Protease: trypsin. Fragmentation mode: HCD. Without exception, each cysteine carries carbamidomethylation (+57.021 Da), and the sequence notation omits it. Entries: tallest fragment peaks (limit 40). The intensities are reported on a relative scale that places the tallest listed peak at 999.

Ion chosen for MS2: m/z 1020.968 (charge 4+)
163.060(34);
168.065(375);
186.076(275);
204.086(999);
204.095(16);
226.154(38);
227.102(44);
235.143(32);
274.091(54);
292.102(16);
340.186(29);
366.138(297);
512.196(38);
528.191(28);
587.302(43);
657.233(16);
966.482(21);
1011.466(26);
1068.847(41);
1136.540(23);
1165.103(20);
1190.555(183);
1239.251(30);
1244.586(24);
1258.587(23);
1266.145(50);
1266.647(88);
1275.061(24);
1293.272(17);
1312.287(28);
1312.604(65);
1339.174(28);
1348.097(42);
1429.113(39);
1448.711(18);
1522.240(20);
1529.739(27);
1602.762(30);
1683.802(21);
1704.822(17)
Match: not identified
Neutral mass: 4079.843 Da